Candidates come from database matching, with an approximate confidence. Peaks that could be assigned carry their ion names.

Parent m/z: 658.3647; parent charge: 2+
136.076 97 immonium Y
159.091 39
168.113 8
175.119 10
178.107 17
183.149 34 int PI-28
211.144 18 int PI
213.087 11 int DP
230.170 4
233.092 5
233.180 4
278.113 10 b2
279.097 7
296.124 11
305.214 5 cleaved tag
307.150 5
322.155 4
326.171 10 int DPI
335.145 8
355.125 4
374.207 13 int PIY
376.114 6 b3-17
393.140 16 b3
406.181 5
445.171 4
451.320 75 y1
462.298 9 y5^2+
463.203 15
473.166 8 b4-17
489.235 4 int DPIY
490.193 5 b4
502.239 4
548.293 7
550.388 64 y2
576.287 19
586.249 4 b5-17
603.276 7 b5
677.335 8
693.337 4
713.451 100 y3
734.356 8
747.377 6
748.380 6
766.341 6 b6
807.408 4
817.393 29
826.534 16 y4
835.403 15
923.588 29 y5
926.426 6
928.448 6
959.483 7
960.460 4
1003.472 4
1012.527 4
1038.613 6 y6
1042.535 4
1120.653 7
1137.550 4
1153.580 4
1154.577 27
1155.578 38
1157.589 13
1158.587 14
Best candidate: YNDPIYVK[TMTpro]
Certainty: 99%
Modified residues: a TMTpro tag on K8 | Elemental formula: C56[13C]7H95N11[15N]2O17 | Theoretical neutral mass: 1314.7144 Da | Precursor mass error: +0.3 ppm | Share of listed intensity explained: 58% | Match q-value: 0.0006 | Neutral mass: 1314.715 Da | Residues the ladder does not order: Y1-N2

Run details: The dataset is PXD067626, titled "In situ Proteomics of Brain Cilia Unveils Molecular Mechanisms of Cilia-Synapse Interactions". The sample was obtained from Mus musculus. Enzyme: trypsin. Fragmentation technique: HCD.